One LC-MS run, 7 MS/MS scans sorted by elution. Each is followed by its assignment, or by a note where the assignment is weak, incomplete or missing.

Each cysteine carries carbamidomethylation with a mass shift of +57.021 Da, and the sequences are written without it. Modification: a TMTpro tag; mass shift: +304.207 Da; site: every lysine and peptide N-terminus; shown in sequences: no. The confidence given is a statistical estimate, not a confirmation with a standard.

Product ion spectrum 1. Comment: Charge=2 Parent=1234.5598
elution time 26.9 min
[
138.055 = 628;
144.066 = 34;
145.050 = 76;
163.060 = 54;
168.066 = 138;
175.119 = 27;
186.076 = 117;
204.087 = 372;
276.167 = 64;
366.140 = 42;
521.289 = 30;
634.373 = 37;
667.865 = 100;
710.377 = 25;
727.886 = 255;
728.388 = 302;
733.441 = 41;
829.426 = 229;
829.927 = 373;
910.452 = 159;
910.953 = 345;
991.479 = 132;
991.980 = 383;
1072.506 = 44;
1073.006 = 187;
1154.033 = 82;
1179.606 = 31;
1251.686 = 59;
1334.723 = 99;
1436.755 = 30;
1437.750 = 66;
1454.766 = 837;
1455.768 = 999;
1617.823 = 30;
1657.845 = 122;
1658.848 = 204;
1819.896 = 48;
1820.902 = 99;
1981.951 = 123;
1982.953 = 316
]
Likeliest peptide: SELVN(+1216.42)ETR
ID confidence: 0.90
Close rivals: nothing close
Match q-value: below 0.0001 | Measured neutral mass: 2467.105 Da
Assignments:
175.12 y1
276.17 y2
521.29 b2
634.37 b3
733.44 b4
138.06 HexNAc fragment oxonium
144.07 HexNAc fragment oxonium
168.07 HexNAc-2H2O oxonium
186.08 HexNAc-H2O oxonium
204.09 HexNAc oxonium
366.14 HexHexNAc oxonium
727.89 Y1++
829.43 Y2++
910.45 Y3++
991.48 Y4++
1072.51 Y5++
1251.69 Y0
1454.77 Y1
1657.85 Y2
1819.90 Y3
1981.95 Y4
728.39 Y1++ iso1
829.93 Y2++ iso1
910.95 Y3++ iso1
1455.77 Y1 iso1
1658.85 Y2 iso1
1820.90 Y3 iso1

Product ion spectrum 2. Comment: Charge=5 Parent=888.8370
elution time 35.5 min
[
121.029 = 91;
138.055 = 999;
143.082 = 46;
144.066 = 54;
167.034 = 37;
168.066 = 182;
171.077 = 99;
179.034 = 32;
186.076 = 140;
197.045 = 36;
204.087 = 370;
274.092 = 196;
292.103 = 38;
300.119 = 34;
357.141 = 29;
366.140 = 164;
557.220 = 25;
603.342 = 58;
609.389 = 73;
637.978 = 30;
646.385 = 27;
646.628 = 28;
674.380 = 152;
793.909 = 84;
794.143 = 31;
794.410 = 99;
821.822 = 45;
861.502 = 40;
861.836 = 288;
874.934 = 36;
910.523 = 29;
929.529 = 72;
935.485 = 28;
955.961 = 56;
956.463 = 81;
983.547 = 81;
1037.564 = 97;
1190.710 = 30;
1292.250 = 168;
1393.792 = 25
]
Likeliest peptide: unidentified
Measured neutral mass: 4439.149 Da

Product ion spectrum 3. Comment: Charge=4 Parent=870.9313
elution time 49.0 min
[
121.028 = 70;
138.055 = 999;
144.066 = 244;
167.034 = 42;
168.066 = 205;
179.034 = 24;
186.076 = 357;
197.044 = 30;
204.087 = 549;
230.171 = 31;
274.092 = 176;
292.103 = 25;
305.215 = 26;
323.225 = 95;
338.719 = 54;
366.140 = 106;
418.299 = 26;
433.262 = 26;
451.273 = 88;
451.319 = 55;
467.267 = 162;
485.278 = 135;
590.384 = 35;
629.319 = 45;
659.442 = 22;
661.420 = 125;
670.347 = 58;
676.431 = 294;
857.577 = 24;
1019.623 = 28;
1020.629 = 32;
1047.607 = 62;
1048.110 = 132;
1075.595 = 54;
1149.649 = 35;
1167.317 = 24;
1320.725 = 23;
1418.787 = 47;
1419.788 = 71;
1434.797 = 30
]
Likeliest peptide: not identified
Measured neutral mass: 3479.696 Da

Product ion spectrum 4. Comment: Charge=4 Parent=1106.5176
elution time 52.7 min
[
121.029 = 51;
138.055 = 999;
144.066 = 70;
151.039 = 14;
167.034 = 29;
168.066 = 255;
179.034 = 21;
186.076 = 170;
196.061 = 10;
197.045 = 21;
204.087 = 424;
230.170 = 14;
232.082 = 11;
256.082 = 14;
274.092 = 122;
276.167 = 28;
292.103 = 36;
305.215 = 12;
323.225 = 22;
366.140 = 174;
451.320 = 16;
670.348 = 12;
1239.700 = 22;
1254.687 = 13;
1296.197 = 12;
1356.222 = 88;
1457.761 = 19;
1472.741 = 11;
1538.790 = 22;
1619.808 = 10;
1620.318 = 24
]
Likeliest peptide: unidentified
Measured neutral mass: 4422.041 Da

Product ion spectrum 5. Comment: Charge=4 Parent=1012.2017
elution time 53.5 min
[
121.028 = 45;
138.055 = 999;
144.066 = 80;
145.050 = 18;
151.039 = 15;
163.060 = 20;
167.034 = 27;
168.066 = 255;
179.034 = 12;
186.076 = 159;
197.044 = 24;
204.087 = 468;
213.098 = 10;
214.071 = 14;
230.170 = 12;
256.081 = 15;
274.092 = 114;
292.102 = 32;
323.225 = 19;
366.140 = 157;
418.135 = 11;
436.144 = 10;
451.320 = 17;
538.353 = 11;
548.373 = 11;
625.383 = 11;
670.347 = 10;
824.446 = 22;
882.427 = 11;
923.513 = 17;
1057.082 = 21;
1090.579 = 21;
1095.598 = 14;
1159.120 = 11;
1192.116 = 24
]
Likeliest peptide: GIFSDVTASVCNSSK, glycosylated (about 1865 Da of glycan, composition uncertain), taking the precursor as the M+1 isotope peak
ID confidence: 0.90
Close rivals: nothing close
Measured neutral mass: 4044.778 Da
Assignments:
451.32 y1
538.35 y2
625.38 y3
824.45 b5
923.51 b6
1095.60 b8
882.43 y5-NH3
670.35 y10-NH3++
138.06 HexNAc fragment oxonium
144.07 HexNAc fragment oxonium
168.07 HexNAc-2H2O oxonium
186.08 HexNAc-H2O oxonium
204.09 HexNAc oxonium
366.14 HexHexNAc oxonium
1090.58 Y0++
1192.12 Y1++

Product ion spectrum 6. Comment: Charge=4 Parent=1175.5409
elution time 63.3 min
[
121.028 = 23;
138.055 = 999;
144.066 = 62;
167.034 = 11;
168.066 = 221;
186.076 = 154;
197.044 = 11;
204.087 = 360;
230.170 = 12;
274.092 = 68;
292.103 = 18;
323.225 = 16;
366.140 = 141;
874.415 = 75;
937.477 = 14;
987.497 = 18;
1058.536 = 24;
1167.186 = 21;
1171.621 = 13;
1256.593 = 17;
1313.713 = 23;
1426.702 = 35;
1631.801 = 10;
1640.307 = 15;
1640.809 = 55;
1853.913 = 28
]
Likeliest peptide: no reliable match
Measured neutral mass: 4698.134 Da

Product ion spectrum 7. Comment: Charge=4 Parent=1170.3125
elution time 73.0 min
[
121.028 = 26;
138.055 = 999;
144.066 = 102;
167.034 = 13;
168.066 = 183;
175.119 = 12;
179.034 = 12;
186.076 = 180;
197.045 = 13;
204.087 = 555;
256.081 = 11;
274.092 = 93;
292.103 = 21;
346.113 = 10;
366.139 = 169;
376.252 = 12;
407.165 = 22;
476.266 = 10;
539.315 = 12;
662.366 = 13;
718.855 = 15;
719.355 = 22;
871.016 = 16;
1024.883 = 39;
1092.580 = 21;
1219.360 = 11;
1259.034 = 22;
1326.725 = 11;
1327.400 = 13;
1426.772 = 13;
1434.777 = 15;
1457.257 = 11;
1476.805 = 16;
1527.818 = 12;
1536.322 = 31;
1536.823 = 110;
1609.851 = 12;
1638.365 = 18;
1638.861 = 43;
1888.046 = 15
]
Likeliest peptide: AYIQEFQEFSKNISVMLGR, glycosylated (about 1810 Da of glycan, composition uncertain)
ID confidence: 0.90
Close rivals: nothing close
Measured neutral mass: 4677.221 Da
Assignments:
175.12 y1
476.27 y4
662.37 y6
376.25 b1
539.32 b2
138.06 HexNAc fragment oxonium
144.07 HexNAc fragment oxonium
168.07 HexNAc-2H2O oxonium
186.08 HexNAc-H2O oxonium
204.09 HexNAc oxonium
366.14 HexHexNAc oxonium
1434.78 Y0++
1536.32 Y1++

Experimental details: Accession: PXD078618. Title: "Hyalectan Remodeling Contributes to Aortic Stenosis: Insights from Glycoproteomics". Sample species: Homo sapiens. Experimental condition: material: aortic valve leaflet; extract: guanidine HCl extract, glycopeptide enriched (HILIC-Z); multiplexed groups: control valve, noncalcified and calcified regions of diseased valve, pooled reference. Protease for the digest: trypsin. Spectra were recorded on Orbitrap Ascend using HCD fragmentation.